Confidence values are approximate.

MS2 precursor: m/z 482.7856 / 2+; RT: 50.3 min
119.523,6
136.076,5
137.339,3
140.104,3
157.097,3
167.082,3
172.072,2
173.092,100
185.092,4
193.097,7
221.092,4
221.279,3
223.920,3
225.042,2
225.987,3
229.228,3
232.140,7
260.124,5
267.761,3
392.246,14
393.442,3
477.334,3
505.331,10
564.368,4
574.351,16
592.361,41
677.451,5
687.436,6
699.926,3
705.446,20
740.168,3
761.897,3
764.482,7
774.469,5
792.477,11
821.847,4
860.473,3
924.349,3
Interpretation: [TMTpro]-SLSLSPG
Reliability: low
Competing matches: [TMTpro]-SISLSPG [low]
Leucine and isoleucine cannot be told apart here.
Measured neutral mass: 963.557 Da
Labelled peaks, assuming the first: {"157.097": "internal-SP-CO", "167.082": "internal-SP-H2O", "173.092": "y2", "185.092": "internal-SP", "260.124": "y3", "392.246": "b1", "477.334": "a2", "505.331": "b2", "564.368": "a3", "574.351": "b3-H2O", "592.361": "b3", "677.451": "a4", "687.436": "b4-H2O", "705.446": "b4", "764.482": "a5", "774.469": "b5-H2O", "792.477": "b5"}

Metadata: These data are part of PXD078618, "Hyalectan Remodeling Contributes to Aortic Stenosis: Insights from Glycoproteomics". The material is from Homo sapiens. Conditions of this sample: material: aortic valve leaflet; extract: guanidine HCl extract, glycopeptide enriched (HILIC-Z); multiplexed groups: control valve, noncalcified and calcified regions of diseased valve, pooled reference. The enzyme used for digestion was trypsin. For these measurements the instrument was Orbitrap Ascend and fragmentation was done by HCD.